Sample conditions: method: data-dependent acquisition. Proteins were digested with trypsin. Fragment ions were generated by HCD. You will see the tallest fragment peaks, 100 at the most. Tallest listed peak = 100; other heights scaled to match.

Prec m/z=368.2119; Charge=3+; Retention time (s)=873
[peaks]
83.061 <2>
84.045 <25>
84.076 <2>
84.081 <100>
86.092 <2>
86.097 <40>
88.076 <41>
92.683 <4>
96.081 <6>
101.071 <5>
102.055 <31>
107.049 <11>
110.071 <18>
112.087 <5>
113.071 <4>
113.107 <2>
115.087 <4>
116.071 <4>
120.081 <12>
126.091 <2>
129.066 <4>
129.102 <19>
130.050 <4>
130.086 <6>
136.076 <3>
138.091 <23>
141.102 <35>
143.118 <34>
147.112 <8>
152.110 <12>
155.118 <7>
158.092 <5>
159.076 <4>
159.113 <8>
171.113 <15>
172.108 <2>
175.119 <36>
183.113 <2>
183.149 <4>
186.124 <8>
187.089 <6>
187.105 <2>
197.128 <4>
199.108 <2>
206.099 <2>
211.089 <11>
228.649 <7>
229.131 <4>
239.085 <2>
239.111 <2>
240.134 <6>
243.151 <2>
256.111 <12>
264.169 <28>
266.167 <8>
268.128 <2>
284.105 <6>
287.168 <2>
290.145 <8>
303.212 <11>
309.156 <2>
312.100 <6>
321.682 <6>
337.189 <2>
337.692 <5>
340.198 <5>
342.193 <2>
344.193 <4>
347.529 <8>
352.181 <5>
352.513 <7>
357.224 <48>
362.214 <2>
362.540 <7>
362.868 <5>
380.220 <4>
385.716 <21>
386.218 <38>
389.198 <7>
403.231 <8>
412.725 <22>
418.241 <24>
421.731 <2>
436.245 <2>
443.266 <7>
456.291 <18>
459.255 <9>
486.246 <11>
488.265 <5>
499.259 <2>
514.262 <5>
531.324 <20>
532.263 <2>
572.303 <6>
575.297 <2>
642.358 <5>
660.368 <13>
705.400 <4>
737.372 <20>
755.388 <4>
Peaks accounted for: 147.112 = y1 +K | 303.212 = y2 +R | 152.110 = y2^2 | 418.241 = y3 +D | 531.324 = y4 +I | 266.167 = y4^2 | 660.368 = y5 +E | 380.220 = y6^2 +V | 459.255 = y8^2 +AS | 344.193 = b3 +K[Carbamidomethyl]AS | 443.266 = b4 +V | 572.303 = b5 +E | 129.102 = y1-18 | 130.086 = y1-17 | 642.358 = y5-18 | 321.682 = y5-18^2 | 240.134 = b2-17 | 120.081 = b2-18^2 | 362.540 = parent-17^3 | 84.045 = imm(E-18) | 84.081 = imm(K-17) | 86.097 = imm(L/I) | 102.055 = imm(E) | 112.087 = imm(R-17)
Best hit: K[Carbamidomethyl]ASVEIDRK
Posterior probability: 0.75
Not ruled out: [Carbamidomethyl]-KASVEIDRK (0.15)
Localization is not certain.
Measured neutral mass: 1101.614 Da